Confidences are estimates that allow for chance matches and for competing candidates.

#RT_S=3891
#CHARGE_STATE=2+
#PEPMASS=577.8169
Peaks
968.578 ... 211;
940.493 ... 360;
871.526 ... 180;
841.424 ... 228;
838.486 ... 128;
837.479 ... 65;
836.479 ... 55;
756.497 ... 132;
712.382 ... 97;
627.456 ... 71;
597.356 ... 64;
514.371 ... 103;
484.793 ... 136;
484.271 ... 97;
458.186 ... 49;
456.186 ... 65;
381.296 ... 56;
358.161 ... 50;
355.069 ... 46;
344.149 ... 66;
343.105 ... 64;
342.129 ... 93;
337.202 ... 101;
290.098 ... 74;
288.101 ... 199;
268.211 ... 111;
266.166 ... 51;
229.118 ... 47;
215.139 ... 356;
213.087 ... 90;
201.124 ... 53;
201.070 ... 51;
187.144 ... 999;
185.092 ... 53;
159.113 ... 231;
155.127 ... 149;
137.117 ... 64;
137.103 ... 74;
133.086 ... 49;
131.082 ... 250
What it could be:
1) TLVEDLFADK(+4.03), confident, 99%
Chemical formula: C52H79[2H]4N11O18; Error: +2.1 ppm; Explained intensity: 46%; Cleavages seen: 7 of 9; From protein: U5 small nuclear ribonucleoprotein 200 kDa helicase (SNRNP200, O75643); Location: 795-804; Organism: Homo sapiens; Observed mass: 1153.619 Da
Interpreted peaks: 187.144 a2, 201.124 int(VE-28), 215.139 b2, 229.118 int(VE), 266.166 y2, 337.202 y3, 358.161 int(EDL), 484.271 y4, 597.356 y5, 712.382 y6, 841.424 y7, 940.493 y8

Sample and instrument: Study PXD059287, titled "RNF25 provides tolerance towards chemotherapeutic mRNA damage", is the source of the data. The sample originates from Homo sapiens. Sample details: strain: HAP1; material: cells; dose: 5 µM; time: 4 hours; extract: diGly (ubiquitin remnant) peptide enrichment. The sample was digested using trypsin. Spectra were acquired by HCD fragmentation; the instrument was Q Exactive Plus.